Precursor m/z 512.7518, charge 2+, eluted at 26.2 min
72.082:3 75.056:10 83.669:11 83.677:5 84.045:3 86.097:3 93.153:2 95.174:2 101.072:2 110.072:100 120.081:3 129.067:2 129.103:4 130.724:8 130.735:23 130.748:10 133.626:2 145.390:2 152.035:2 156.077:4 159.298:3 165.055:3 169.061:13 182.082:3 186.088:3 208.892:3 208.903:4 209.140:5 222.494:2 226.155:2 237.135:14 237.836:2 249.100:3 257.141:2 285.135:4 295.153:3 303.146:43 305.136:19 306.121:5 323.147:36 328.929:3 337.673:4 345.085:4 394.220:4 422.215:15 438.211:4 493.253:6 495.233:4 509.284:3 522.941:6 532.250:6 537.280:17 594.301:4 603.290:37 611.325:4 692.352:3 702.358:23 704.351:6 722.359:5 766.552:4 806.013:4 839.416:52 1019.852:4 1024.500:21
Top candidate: GQHVATQHF
Chance of being right: 99%
Could also be: nothing close
Elemental formula: C45H65N15O13; Precursor error: +0.4 ppm; Cleavages seen: 6 of 8; From protein: GPI-anchor transamidase component GPAA1 (GPAA1, O43292); Precursor neutral mass: 1023.489 Da
Annotated peaks: 110.072 = imm(H); 839.416 = y7; 303.146 = y2; 603.290 = y5; 323.147 = b3; 702.358 = y6; 1024.500 = precursor; 305.136 = b3-H2O; 422.215 = b4; 237.135 = int HV; 169.061 = b2-NH3; 493.253 = b5; 704.351 = b7-H2O; 532.250 = y4; 306.121 = b3-NH3; 209.140 = int HV-CO; 722.359 = b7; 285.135 = y2-H2O; 438.211 = int ATQH; 594.301 = b6; 394.220 = a4; 186.088 = b2; 120.081 = imm(F); 84.045 = imm(Q-NH3); 72.082 = imm(V); 295.153 = a3; 101.072 = imm(Q)

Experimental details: Taxonomy: Homo sapiens. The sample: material: ovarian tumor tissue; clinical group: high-grade serous ovarian carcinoma; extract: MHC class I immunoprecipitated peptides (W6/32). Enzyme field: none; sample not digested. Instrument for these spectra: Q Exactive HF.